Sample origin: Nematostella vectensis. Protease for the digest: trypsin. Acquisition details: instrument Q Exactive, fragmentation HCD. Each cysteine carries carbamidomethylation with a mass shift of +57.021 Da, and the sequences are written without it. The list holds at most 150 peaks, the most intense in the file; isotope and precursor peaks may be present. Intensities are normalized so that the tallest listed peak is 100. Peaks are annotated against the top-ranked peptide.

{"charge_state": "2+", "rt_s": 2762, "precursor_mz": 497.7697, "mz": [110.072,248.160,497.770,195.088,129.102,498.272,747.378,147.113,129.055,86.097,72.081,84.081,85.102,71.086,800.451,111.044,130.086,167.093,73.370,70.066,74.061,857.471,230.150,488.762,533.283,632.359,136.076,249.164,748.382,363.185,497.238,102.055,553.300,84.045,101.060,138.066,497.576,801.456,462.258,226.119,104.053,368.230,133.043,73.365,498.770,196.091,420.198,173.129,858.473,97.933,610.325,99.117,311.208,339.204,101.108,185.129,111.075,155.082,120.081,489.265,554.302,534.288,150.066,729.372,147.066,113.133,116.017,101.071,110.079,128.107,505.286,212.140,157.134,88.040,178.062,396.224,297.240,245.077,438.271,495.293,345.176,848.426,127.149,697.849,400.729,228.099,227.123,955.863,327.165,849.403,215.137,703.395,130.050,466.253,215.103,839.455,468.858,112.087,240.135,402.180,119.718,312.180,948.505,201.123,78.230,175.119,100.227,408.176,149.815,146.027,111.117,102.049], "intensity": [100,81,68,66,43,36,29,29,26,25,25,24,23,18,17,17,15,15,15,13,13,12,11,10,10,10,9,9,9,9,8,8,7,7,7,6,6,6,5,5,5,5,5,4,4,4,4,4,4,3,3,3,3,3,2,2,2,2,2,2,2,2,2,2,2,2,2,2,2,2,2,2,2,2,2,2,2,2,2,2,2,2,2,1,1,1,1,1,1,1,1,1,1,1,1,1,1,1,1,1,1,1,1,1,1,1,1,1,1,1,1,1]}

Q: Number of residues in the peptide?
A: Residue count: 10.

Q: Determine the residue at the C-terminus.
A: It is lysine (K).

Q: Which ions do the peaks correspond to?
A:
y1: 147.11
y2: 248.16
y3: 363.19
y4: 462.26
y7: 703.40
y8: 800.45
y8^2+: 400.73
y9: 857.47
b2: 195.09
b5: 420.20
b6: 533.28
b8: 747.38
b9: 848.43
y1-H2O: 129.10
y1-NH3: 130.09
y2-H2O: 230.15
y3-H2O: 345.18
y9-H2O: 839.46
b8-H2O: 729.37
a2: 167.09
a6: 505.29
precursor-H2O^2+: 488.76
precursor^2+: 497.77
int GP: 155.08
int VD: 215.10
int GPA: 226.12
int PAGI: 339.20
int PAGIV: 438.27
int PAGIVD: 553.30
imm. P: 70.07
imm. V: 72.08
imm. T: 74.06
imm. K-NH3: 84.08
imm. L/I: 86.10
imm. D: 88.04
imm. K: 101.11
imm. H: 110.07
imm. H M+1: 111.08
b2 M+1: 196.09
int GPA M+1: 227.12
y2 M+1: 249.16
precursor-H2O^2+ M+1: 489.27
precursor^2+ M+1: 498.27
precursor^2+ M+2: 498.77
b6 M+1: 534.29
int PAGIVD M+1: 554.30
b8 M+1: 748.38
y8 M+1: 801.46
y9 M+1: 858.47

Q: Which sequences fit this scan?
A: HGPAGIVDTK (confidence 99%)

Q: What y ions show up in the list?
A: y1, y2, y3, y4, y7, y8 and y9.